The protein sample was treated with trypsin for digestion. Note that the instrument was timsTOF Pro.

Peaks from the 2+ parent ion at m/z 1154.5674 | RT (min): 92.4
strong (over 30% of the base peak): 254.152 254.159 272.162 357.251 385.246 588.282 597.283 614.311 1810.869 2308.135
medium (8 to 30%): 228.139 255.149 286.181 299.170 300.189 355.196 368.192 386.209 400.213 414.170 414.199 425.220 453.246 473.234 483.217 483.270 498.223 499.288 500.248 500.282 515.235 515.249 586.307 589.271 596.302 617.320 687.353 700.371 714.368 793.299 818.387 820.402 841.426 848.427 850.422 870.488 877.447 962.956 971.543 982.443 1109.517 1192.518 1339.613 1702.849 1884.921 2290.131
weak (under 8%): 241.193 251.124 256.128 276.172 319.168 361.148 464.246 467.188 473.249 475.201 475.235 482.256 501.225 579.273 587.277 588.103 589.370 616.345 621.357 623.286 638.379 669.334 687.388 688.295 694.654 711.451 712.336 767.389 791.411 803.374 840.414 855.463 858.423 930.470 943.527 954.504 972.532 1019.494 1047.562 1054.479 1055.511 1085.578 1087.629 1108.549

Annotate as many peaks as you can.
y3 +MFK (425.22) | y4 +Y (588.28) | y5 +V (687.35) | y6 +M (818.39) | y8 +QY (1109.52) | b3 +VTA (272.16) | b4 +I (385.25) | b5 +N (499.29) | b6 +D (614.31) | b8 +PF (858.42) | y2-H2O (276.17) | b3-H2O (254.15) | b5-NH3 (482.26) | b6-H2O (596.30) | b6-NH3 (597.28) | b8-H2O (840.41) | b9-NH3 (954.50) | b15-H2O (1702.85) | a4 (357.25) | precursor (2308.14) | internal AIN (299.17) | internal AIND (414.20)

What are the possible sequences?
VTAINDPFIDLQYMVYMFK
Match confidence: very high, 99%

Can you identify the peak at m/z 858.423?
At m/z 858.423 the ion is b8, which denotes the first 8 residues (VTAINDPF), charge 1+.

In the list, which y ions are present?
y3, y4, y5, y6 and y8.

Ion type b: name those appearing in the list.
b3, b4, b5, b6 and b8.

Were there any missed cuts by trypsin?
Zero missed sites.